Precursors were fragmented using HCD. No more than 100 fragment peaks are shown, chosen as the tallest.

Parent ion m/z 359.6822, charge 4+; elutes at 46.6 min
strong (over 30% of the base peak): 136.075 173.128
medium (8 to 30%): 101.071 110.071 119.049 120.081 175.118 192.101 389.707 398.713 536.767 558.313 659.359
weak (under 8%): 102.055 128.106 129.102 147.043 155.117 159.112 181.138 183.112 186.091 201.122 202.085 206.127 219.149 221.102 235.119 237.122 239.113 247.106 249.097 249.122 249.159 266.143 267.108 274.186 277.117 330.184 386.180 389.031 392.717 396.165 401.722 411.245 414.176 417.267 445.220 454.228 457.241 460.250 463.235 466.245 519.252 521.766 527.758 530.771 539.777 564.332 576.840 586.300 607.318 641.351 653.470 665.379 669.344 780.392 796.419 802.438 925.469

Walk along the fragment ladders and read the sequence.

In neutral form, the 4+ precursor at m/z 359.6822 has a mass of 1434.700 Da.

The y series goes from the C-terminus, and its starting value is water plus a proton (19.018):
y1 175.118: +156.100 = R
y2 274.186: +99.068 = V
y3 411.245: +137.059 = H
y4 558.313: +147.068 = F
y5 659.359: +101.046 = T
y6 796.419: +137.060 = H
y7 925.469: +129.050 = E
Subtracting the last y ion from MH+: 510.24 = a gap that this step does not resolve

So far the sequence reads [510.24 Da]EHTFHVR, with masses in place of the unread parts.

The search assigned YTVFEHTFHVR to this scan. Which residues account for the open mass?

510.24 = YTVF (calculated 510.248)
Total: 1434.704 Da calculated, 1434.700 Da from the precursor.

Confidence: secure
Assignments: 102.055 (immonium E); 110.071 (immonium H); 120.081 (immonium F); 136.075 (immonium Y); 173.128 (internal TV-CO); 175.118 (y1); 183.112 (internal TV-H2O); 201.122 (internal TV); 206.127 (y3^2); 221.102 (internal HT-H2O); 237.122 (a2); 239.113 (internal HT); 247.106 (b2-H2O); 249.097 (internal EH-H2O); 249.122 (internal TF); 266.143 (y6^3); 267.108 (internal EH); 274.186 (y2); 277.117 (internal FE); 330.184 (y5^2); 386.180 (internal HTF); 389.707 (y6-H2O^2); 396.165 (internal FEH-H2O); 398.713 (y6^2); 411.245 (y3); 414.176 (internal FEH); 454.228 (y7-H2O^2); 463.235 (y7^2); 527.758 (y8-H2O^2); 536.767 (y8^2); 558.313 (y4); 586.300 (y9^2); 641.351 (y5-H2O); 659.359 (y5); 796.419 (y6); 925.469 (y7)